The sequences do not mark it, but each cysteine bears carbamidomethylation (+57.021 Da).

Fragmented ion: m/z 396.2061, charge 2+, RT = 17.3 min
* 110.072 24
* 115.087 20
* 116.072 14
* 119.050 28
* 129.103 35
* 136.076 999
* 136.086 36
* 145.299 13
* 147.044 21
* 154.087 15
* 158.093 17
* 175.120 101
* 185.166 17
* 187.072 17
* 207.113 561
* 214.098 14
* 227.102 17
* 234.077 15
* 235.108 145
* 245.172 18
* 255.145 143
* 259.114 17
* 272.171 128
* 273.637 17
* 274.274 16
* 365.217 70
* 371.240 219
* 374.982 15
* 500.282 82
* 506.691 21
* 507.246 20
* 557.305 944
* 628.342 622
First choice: YAGEVPR
P(correct): 0.99
Modifications: none; Precursor error: +0.4 ppm; Explained intensity: 90%; Bond coverage: 6 of 6; Protein: NAD-capped RNA hydrolase NUDT12 (NUDT12, Q9BQG2); Protein positions: 212-218; Taxon: Homo sapiens; Neutral mass: 790.398 Da
Ion assignments:
175.120  y1+
272.171  y2+
371.240  y3+
500.282  y4+
557.305  y5+
628.342  y6+
235.108  b2+
158.093  y1-NH3+
255.145  y2-NH3+
207.113  a2+
187.072  int. GE
136.076  imm Y

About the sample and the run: Sample: Homo sapiens. Acquired with HCD fragmentation.